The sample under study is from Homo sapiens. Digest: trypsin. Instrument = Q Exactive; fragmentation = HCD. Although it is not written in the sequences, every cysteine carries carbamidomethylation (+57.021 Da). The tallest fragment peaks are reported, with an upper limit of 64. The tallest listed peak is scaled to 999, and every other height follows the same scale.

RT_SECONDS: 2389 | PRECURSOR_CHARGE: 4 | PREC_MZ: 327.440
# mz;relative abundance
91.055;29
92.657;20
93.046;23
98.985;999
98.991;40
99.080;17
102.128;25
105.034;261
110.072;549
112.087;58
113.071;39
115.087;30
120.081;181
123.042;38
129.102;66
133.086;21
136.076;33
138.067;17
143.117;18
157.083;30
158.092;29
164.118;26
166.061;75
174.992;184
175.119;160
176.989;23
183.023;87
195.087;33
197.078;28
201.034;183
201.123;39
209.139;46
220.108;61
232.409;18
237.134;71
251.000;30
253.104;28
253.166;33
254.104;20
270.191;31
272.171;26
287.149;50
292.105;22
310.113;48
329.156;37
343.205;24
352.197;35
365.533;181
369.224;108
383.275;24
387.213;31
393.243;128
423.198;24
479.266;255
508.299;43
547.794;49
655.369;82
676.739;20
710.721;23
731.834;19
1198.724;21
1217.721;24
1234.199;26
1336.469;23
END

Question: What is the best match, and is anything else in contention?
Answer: LVHGDIFRPPR [near certain, 99%]

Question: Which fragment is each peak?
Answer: y1 at 175.119, y2 at 272.171, y3 at 369.224, y6^2 at 393.243, y8^2 at 479.266, y9^2 at 547.794, y9^3 at 365.533, y1-NH3 at 158.092, y3-NH3 at 352.197, y4-NH3 at 508.299, y5-NH3 at 655.369, internal HGD at 310.113, internal HGDI at 423.198, imm(H) at 110.072, imm(R-NH3) at 112.087, imm(F) at 120.081

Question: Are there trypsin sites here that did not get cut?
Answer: Zero.

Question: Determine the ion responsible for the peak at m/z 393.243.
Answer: m/z 393.243: y6^2, the last 6 residues (IFRPPR), charge 2+.